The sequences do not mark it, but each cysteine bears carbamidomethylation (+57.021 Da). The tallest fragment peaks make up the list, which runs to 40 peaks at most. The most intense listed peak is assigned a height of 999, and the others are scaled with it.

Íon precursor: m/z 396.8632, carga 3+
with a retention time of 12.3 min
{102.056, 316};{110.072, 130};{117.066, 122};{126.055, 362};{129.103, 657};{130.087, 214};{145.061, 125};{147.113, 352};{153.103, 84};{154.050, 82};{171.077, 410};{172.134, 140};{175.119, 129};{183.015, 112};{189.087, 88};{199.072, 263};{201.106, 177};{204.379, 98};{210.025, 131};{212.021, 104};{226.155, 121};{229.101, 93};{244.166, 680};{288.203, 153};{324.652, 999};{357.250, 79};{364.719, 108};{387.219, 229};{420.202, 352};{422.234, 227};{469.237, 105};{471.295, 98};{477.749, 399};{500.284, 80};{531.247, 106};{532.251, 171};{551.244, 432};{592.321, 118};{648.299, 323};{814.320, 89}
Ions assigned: 102.06 = a(1)+, 129.10 = y(1)-H2O+, 130.09 = y(1)-NH3+, 147.11 = y(1)+, 189.09 = a(2)+, 199.07 = b(2)-H2O+, 226.16 = y(2)-H2O+, 244.17 = y(2)+, 357.25 = y(3)+, 364.72 = y(6)++, 422.23 = y(7)++, 471.30 = y(4)+, 477.75 = y(8)-H2O++, 814.32 = b(7)-H2O+
Putative peptide: ESEDKENLPK, almost certain, 99%
Elemental formula: C49H81N13O21
Share of listed intensity explained: 41%
Bond coverage: 6 of 9
Neutral mass: 1187.568 Da

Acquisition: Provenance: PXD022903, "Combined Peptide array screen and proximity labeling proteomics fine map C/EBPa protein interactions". The sample is from Homo sapiens. Sample conditions: strain: NB4; material: cells; extract: neutravidin pulldown of biotinylated proteins; method: BioID, label-free DDA, Q Exactive HF-X. The digesting enzyme was trypsin. The spectra were recorded with HCD fragmentation.